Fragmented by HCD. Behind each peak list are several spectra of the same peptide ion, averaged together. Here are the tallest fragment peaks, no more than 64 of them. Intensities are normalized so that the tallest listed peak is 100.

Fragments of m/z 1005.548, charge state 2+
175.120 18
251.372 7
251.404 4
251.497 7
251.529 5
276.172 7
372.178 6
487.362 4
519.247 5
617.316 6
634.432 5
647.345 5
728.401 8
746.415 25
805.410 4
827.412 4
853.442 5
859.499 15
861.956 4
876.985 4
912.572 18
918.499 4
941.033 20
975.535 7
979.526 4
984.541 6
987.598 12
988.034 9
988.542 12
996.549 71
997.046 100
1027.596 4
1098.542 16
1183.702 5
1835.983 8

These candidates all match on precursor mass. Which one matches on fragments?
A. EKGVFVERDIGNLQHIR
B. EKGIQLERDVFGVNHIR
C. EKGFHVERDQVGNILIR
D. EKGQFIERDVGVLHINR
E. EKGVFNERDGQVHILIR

Best fit: C
A count of matched b and y ions gives 6 for A, 6 for B, 12 for C, 6 for D and 7 for E.

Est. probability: 0.99
What each peak is:
175.12  y1
805.41  b14 2+
827.41  b7
853.44  b15-NH3 2+
861.96  b15 2+
876.99  y15 2+
912.57  y8
918.50  b16 2+
941.03  y16 2+
996.55  p-H2O 2+
997.05  p-NH3 2+
1027.60  y9
1098.54  b9
1183.70  y10
1835.98  b16